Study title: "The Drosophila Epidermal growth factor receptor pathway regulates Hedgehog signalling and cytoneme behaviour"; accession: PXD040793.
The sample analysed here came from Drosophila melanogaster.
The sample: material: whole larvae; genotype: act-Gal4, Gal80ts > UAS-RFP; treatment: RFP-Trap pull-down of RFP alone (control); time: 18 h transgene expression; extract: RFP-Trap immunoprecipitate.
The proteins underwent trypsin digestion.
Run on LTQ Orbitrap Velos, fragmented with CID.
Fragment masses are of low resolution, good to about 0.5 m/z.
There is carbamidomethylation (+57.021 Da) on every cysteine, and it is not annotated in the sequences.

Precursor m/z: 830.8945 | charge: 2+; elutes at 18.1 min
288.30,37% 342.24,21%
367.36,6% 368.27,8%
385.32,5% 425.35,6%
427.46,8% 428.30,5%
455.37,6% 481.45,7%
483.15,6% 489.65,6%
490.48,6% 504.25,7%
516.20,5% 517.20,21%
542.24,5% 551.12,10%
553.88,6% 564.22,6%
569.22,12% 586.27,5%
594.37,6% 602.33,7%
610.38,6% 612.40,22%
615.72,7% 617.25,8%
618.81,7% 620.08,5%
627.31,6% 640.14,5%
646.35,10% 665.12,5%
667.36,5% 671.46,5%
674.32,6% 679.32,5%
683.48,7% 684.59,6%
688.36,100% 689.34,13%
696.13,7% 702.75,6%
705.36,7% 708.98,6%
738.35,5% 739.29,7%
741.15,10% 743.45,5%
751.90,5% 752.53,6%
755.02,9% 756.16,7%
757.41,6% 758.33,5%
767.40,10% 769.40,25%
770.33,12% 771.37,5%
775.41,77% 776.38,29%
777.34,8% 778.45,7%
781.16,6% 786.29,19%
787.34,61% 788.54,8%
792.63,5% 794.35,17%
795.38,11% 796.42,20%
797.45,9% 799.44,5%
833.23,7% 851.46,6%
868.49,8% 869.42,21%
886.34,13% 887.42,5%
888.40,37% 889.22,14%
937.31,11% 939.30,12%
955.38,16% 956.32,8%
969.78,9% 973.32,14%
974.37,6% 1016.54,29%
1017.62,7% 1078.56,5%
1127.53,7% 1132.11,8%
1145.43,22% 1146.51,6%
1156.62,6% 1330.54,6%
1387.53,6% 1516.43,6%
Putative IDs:
1) SGADGQEQLSPTSQQK: 99%
Formula: C66H109N21O29
Cleavages seen: 7 of 15
Taxon: Drosophila melanogaster
Peak assignments:
ion	m/z
y6	688.36
y7	775.41
y15^2+	787.34
y8	888.40
y9	1016.54
y7 iso1	776.38
y10	1145.43
b9-NH3	869.42
b10-H2O	955.38
b10	973.32
y8 iso1	889.22
y6 iso1	689.34
b9	886.34
b9-H2O	868.49
a7	617.25
y9 iso1	1017.62
y10-H2O	1127.53
b7-H2O	627.31
b10 iso1	974.37
y12	1330.54
y10 iso1	1146.51
b9 iso1	887.42
b6	516.20